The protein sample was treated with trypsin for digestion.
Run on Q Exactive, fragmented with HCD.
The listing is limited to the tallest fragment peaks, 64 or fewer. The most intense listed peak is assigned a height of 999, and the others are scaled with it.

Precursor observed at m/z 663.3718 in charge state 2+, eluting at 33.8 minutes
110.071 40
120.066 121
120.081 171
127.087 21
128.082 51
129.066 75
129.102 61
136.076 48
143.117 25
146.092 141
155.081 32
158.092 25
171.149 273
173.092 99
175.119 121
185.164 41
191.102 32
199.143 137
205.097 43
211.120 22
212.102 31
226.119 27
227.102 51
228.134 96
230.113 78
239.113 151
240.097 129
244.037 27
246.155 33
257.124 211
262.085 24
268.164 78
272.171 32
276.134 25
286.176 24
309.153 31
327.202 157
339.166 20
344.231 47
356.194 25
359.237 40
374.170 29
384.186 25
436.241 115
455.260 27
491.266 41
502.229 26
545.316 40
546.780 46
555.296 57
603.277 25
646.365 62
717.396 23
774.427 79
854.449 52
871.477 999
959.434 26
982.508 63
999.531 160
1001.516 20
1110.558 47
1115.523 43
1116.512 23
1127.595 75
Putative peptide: VVQQPGATWLAR - 99%
Modified residues: none | Mass error: +2.9 ppm | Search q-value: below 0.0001 | Residues the ladder does not order: none
Ions assigned: [(127.087, "int PG-CO"), (129.066, "int GA"), (155.081, "int PG"), (158.092, "y(1)-NH3"), (171.149, "a(2)"), (173.092, "int AT"), (175.119, "y(1)"), (199.143, "b(2)"), (212.102, "int GAT-H2O"), (226.119, "int QP"), (228.134, "int VQ"), (230.113, "int GAT"), (246.155, "y(2)"), (257.124, "int QQ"), (327.202, "b(3)"), (356.194, "int VQQ"), (359.237, "y(3)"), (436.241, "y(8)++"), (455.260, "b(4)"), (491.266, "y(9)-H2O++"), (545.316, "y(4)"), (555.296, "y(10)-H2O++"), (646.365, "y(5)"), (717.396, "y(6)"), (774.427, "y(7)"), (854.449, "y(8)-NH3"), (871.477, "y(8)"), (982.508, "y(9)-NH3"), (999.531, "y(9)"), (1110.558, "y(10)-NH3"), (1127.595, "y(10)")]